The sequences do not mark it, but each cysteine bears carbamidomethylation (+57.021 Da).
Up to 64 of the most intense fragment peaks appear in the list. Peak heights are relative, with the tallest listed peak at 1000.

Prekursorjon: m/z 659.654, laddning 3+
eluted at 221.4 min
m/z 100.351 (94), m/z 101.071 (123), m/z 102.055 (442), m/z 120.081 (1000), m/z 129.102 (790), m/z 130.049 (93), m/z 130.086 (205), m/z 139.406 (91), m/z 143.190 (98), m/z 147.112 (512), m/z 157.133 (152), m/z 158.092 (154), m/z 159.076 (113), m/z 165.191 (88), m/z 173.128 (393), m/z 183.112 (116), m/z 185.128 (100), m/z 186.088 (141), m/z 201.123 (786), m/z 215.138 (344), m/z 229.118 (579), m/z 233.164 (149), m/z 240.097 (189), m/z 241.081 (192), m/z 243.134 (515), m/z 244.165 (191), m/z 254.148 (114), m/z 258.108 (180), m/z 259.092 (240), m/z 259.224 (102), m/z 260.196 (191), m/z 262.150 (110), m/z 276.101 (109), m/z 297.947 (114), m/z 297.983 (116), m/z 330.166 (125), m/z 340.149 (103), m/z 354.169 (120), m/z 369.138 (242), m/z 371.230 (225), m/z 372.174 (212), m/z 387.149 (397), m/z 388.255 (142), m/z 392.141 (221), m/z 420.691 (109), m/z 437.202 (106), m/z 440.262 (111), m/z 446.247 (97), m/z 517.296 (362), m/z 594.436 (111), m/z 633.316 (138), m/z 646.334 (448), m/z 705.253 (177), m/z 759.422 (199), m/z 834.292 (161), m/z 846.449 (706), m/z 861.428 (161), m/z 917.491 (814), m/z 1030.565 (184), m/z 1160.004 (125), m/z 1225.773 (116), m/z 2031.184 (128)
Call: NADM[Oxidation]QEELIASLEEQLK
Confidence: very high, 99%
Also possible: none in contention
Modified residues: oxidation on M4
Bonds covered: 12 of 16
Source protein: Pogo transposable element with ZNF domain (POGZ, Q7Z3K3)
Protein positions: 1342-1358
Observed mass: 1975.940 Da
Order not fixed by the main ion series: N1-A2, D3-E6
Assignments: imm. Q 101.071, imm. E 102.055, y(1)-H2O 129.102, y(1)-NH3 130.086, y(1) 147.112, a(2) 158.092, b(2) 186.088, y(2) 260.196, int SLE 330.166, int QEE-H2O 369.138, y(3)-NH3 371.230, int EEL 372.174, int QEE 387.149, y(3) 388.255, y(4) 517.296, y(5) 646.334, b(6) 705.253, y(6) 759.422, b(7) 834.292, y(7) 846.449, y(8) 917.491, y(9) 1030.565

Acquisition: The material is from Homo sapiens. Systematic proteome study of primary human endothelial cells and fibroblasts activated with interleukin 1-beta, fractionated into secreted, cytoplasmic and nuclear proteins to define cell type-specific inflammatory signatures. This dataset holds the nuclear protein fraction of stimulated endothelial cells (HUVEC). Recorded for this sample: strain: HUVEC (primary human umbilical vein endothelial cells); material: endothelial cells; treatment: interleukin 1-beta; extract: nuclear protein fraction; method: label-free DDA, Q Exactive. Peptides were generated by digestion with trypsin. The fragmentation method was HCD.